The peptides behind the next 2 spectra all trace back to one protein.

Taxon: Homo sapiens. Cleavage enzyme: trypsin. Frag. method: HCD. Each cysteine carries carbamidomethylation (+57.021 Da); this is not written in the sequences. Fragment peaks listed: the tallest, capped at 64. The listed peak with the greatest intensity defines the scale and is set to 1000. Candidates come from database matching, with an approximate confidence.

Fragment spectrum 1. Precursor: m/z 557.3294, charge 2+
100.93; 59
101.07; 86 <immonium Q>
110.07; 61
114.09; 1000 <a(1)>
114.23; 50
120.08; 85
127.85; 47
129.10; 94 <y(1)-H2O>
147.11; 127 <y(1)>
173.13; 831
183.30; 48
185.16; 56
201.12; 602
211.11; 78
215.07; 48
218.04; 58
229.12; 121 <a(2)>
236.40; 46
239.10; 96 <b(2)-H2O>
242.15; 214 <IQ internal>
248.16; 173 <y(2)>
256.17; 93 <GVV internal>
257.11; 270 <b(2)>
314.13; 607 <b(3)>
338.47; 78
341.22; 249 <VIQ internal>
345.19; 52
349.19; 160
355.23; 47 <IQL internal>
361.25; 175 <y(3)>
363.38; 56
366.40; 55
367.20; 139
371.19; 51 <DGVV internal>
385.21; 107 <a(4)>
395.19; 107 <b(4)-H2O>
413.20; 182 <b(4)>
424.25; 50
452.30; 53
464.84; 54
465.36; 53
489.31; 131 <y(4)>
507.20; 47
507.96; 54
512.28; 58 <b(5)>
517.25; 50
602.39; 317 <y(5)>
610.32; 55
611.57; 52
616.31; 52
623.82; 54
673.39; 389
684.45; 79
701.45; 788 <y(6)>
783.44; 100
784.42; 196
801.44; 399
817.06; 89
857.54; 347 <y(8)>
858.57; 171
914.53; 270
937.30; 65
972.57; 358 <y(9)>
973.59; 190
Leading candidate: [Acetyl]-VDGVVIQLTK
ID confidence: 99%

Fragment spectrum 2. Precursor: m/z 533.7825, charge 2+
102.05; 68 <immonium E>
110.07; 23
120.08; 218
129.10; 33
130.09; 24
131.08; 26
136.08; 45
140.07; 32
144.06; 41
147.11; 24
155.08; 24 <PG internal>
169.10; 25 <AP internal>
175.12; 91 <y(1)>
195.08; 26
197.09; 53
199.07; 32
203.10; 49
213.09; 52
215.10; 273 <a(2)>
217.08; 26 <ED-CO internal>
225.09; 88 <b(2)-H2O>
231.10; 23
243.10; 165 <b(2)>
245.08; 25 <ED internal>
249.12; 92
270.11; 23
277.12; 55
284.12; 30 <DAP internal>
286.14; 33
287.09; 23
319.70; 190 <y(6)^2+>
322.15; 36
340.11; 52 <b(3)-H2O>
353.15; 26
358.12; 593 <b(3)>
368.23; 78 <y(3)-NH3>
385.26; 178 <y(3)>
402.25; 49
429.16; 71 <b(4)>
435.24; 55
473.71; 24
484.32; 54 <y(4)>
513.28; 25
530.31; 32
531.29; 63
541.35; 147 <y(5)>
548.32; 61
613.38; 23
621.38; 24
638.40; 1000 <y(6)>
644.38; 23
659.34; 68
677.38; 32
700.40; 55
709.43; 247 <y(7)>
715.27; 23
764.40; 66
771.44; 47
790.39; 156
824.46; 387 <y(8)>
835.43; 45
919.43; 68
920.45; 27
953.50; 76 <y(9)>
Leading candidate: [Acetyl]-AEDAPGVPLR
ID confidence: 99%

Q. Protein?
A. Mucin-5AC (MUC5AC, P98088).